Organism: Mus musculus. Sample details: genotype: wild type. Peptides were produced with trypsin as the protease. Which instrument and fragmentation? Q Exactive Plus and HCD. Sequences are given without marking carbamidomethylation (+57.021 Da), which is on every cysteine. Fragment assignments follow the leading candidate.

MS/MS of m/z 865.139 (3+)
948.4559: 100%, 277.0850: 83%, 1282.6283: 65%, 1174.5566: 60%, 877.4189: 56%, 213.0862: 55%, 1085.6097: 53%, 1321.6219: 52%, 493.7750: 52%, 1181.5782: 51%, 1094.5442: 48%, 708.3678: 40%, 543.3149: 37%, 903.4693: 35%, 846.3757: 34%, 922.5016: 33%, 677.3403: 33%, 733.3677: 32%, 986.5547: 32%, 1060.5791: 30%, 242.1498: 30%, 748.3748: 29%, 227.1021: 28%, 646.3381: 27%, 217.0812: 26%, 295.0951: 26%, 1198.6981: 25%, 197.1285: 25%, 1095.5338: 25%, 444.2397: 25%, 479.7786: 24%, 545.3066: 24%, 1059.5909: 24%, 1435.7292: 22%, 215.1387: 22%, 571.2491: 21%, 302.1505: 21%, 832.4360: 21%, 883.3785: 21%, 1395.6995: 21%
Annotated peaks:
* 197.1285 = b2
* 242.1498 = int. GLA
* 493.7750 = b9(2+)
* 543.3149 = b10(2+)
* 545.3066 = y5
* 708.3678 = y6
* 922.5016 = y8
* 986.5547 = b9
* 1085.6097 = b10
* 1094.5442 = y10
* 1181.5782 = y11
* 1198.6981 = b11
* 1282.6283 = y12
* 1395.6995 = y13
What it could be:
- VPSPHLNQLVILTSGDTLYGLAER, probable
PTMs: none
Chemical formula: C116H189N31O36
Calculated monoisotopic mass: 2592.3912 Da
Intensity explained: 36%
Protein match: Syndetin (Vps50, Q8CI71)
Location: 706-729
Species: Mus musculus
Precursor neutral mass: 2592.395 Da
Order taken from the database: V1-P2, S3-L9, G15-D16, T17-L18, G20-R24